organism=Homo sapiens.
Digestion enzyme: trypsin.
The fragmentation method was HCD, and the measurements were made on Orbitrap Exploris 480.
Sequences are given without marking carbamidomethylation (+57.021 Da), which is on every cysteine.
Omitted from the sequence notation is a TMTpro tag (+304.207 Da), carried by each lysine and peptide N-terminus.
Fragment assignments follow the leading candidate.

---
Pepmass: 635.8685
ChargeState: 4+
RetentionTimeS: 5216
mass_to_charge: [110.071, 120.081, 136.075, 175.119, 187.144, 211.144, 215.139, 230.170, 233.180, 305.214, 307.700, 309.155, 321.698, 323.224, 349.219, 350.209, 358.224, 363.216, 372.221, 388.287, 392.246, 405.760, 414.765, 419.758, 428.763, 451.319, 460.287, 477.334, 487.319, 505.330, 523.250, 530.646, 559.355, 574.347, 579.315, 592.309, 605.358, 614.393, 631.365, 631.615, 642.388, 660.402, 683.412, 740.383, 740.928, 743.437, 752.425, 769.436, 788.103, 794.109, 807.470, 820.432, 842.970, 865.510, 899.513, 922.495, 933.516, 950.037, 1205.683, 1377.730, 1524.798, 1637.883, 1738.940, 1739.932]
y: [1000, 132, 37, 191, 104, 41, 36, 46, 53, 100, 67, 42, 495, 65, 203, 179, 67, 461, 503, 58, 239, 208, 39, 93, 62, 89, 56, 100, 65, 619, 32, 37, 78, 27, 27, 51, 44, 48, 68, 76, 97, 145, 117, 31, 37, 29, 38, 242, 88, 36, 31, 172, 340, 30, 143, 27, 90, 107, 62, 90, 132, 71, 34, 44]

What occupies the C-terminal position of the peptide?
It is arginine (R).

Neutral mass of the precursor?
The expression (m/z − 1.00728) × 4 evaluates to 2539.445 Da.

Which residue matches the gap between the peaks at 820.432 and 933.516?
Peak-to-peak difference 113.084; matches leucine or isoleucine (L/I), residue mass 113.084.

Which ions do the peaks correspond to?
* 110.071 = H immonium
* 120.081 = F immonium
* 175.119 = y1
* 187.144 = int TL-CO
* 215.139 = int TL
* 305.214 = intact tag
* 321.698 = b3++
* 363.216 = b4-H2O++
* 372.221 = b4++
* 392.246 = b1
* 419.758 = b5-H2O++
* 428.763 = b5++
* 460.287 = y4
* 477.334 = a2
* 487.319 = b2-H2O
* 505.330 = b2
* 559.355 = y5
* 574.347 = b10+++
* 579.315 = b8-H2O++
* 605.358 = int GDK
* 614.393 = a3
* 631.365 = precursor-H2O++++
* 631.615 = precursor-NH3++++
* 642.388 = b3
* 660.402 = y6
* 683.412 = y9++
* 740.928 = y10++
* 743.437 = b4
* 752.425 = int FGDK
* 769.436 = y11++
* 807.470 = int KLCT
* 820.432 = y7
* 842.970 = y12++
* 899.513 = y13++
* 933.516 = y8
* 950.037 = y14++

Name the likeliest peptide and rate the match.
SLHTLFGDKLCTVATLR
Conf.: near certain
Not ruled out: n/a

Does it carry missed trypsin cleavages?
n = 1; after K9.

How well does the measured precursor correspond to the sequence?
The expected m/z is 635.8683, making the error +0.3 ppm.